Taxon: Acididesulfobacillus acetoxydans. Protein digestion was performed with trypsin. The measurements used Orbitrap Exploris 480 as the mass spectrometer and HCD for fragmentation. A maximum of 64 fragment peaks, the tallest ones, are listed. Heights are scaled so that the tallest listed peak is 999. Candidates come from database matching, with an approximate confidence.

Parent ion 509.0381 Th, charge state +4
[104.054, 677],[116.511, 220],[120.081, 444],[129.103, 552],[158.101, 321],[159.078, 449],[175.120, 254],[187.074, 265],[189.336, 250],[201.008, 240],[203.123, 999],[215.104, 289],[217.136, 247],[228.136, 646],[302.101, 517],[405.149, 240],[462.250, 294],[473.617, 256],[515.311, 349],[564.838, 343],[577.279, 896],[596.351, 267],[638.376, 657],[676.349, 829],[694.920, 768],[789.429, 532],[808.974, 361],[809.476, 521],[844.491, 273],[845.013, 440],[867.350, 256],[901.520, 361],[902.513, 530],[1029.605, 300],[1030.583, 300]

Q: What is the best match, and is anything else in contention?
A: MVDADILFVKQVEEKIR, very high, 99%

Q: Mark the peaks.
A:
m/z 104.054: imm M
m/z 120.081: imm F
m/z 175.120: y1+
m/z 203.123: a2+
m/z 302.101: internal DAD
m/z 515.311: y8++
m/z 564.838: y9++
m/z 638.376: y10++
m/z 694.920: y11++
m/z 808.974: y13++
m/z 809.476: y13++ M+1
m/z 844.491: y14++
m/z 901.520: y7+
m/z 1029.605: y8+

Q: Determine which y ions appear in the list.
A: y1, y7, y8, y9, y10, y11, y13 and y14.

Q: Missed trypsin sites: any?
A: Missed cleavage count: 2; located after K10 and K15.

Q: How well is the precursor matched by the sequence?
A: The m/z should be 509.0330 in theory, so the error is +10.1 ppm.